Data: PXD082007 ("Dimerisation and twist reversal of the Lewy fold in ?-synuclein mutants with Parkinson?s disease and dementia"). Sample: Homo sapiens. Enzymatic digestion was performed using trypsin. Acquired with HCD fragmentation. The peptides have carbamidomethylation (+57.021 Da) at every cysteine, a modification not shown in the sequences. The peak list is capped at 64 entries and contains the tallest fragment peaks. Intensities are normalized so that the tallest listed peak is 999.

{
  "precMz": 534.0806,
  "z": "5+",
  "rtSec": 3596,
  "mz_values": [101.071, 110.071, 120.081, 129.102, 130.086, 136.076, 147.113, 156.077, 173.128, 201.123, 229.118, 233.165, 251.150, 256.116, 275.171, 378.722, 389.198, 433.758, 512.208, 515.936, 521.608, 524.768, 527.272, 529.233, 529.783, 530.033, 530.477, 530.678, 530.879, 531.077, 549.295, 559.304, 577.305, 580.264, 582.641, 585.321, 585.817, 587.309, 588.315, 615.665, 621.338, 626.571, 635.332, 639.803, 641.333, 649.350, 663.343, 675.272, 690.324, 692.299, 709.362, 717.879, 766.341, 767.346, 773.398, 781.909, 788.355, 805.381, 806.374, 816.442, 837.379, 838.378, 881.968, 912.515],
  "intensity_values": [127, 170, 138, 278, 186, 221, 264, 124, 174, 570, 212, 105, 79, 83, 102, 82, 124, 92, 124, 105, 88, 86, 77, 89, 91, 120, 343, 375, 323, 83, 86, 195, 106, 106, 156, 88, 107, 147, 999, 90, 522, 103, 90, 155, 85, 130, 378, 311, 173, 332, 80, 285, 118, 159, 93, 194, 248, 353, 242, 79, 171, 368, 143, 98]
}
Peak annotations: 101.071: a1, 110.071: imm. H, 129.102: y1-H2O, 130.086: y1-NH3, 136.076: imm. Y, 147.113: y1, 173.128: internal SL-CO, 201.123: internal SL, 229.118: internal VE, 256.116: b4-H2O²⁺, 378.722: y6²⁺, 512.208: b4-NH3, 521.608: y12³⁺, 529.233: b4, 530.477: precursor-H2O⁵⁺, 530.678: precursor-NH3⁵⁺, 530.879: precursor-NH3⁵⁺ M+1, 531.077: precursor-NH3⁵⁺ M+2, 559.304: y13³⁺, 585.321: y9²⁺, 585.817: y9²⁺ M+1, 588.315: y14³⁺, 621.338: y15³⁺, 649.350: y10²⁺, 675.272: b5-NH3, 692.299: b5, 709.362: y11-NH3²⁺, 717.879: y11²⁺, 773.398: y12-NH3²⁺, 781.909: y12²⁺, 788.355: b6-NH3, 805.381: b6, 881.968: y14²⁺
Plausible peptides:
1. QERDYLVSLQHQRQEQRPVEK 99%
Modified residues: none
Elemental formula: C113H184N38O37
Mass error: -0.7 ppm
Intensity explained: 65%
Backbone bonds with an ion: 11 of 20
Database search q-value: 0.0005
Protein match: TRAF2 and NCK-interacting protein kinase (TNIK, Q9UKE5)
Residues: 495-515